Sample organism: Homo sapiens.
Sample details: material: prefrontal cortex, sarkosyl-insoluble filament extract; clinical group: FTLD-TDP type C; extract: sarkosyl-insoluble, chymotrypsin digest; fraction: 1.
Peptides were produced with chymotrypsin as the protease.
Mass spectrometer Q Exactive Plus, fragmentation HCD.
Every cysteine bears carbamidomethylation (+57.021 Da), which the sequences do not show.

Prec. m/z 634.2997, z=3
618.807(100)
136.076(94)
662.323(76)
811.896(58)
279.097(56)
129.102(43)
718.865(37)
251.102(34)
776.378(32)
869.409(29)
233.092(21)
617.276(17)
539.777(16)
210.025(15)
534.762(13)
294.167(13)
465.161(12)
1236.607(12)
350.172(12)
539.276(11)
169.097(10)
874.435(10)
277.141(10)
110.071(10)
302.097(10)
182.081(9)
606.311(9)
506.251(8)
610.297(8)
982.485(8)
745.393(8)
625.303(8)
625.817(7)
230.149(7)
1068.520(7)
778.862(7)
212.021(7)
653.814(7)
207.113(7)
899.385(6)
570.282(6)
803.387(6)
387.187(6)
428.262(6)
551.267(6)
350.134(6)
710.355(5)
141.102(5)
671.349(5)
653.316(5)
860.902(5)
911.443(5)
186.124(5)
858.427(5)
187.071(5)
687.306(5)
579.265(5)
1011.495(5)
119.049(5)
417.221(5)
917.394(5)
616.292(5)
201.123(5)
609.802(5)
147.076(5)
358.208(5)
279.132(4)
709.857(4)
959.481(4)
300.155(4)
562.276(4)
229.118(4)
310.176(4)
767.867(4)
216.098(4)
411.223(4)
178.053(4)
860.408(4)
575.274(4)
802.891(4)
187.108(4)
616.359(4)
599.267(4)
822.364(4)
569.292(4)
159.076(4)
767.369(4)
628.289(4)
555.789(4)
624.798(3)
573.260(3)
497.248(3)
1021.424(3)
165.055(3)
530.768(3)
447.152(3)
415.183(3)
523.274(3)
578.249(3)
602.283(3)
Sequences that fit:
  YDADLSPAGHEEAKRGGQ (99%)
Molecular formula: C79H121N25O30
Share of listed intensity explained: 67%
Measured neutral mass: 1899.877 Da
Specificity: one end was not made by the enzyme
Order taken from the database: E12-K14, R15-G17
Peak identities: y_1 +Q = 147.076; y_4 +RGG = 417.221; y_7 +EAK = 745.393; y_8 +E = 874.435; y_9 +H = 1011.495; y_9(2+) = 506.251; y_10 +G = 1068.520; y_10(2+) = 534.762; y_11(2+) +A = 570.282; y_12 +P = 1236.607; y_12(2+) = 618.807; y_13(2+) +S = 662.323; y_14(2+) +L = 718.865; y_15(2+) +D = 776.378; y_16(2+) +A = 811.896; y_17(2+) +D = 869.409; b_2 +YD = 279.097; b_3 +A = 350.134; b_4 +D = 465.161; b_5 +L = 578.249; y_2-17 = 187.071; y_9-18(2+) = 497.248; y_12-18(2+) = 609.802; y_12-17(2+) = 610.297; y_13-18(2+) = 653.316; y_13-17(2+) = 653.814; y_14-18(2+) = 709.857; y_14-17(2+) = 710.355; y_15-18(2+) = 767.369; y_15-17(2+) = 767.867; y_16-18(2+) = 802.891; y_16-17(2+) = 803.387; y_17-18(2+) = 860.408; y_17-17(2+) = 860.902; b_4-18 = 447.152; a_2 = 251.102; parent-18(3+) = 628.289; PA-28 internal = 141.102; PA internal = 169.097; LS internal = 201.123; DL internal = 229.118; ADL internal = 300.155; DAD internal = 302.097; ADLS internal = 387.187; DADL internal = 415.183; immonium H = 110.071; immonium Y = 136.076